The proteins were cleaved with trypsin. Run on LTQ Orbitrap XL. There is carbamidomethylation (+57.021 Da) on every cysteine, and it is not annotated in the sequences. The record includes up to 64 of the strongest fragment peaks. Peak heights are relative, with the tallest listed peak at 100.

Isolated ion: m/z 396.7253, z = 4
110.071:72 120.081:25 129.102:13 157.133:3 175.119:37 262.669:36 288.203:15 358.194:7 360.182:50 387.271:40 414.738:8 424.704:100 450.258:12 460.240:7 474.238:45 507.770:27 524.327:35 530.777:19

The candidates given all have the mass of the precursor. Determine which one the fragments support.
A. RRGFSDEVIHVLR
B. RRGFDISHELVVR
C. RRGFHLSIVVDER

Pick A, RRGFSDEVIHVLR. Number of matched b and y ions: 9 for A, 1 for B and 1 for C.

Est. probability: 99%
Peaks accounted for: 110.071 is Imm-H, 120.081 is Imm-F, 175.119 is y1, 262.669 is y4++, 288.203 is y2, 360.182 is b6++, 387.271 is y3, 424.704 is b7++, 474.238 is b8++, 524.327 is y4, 530.777 is b9++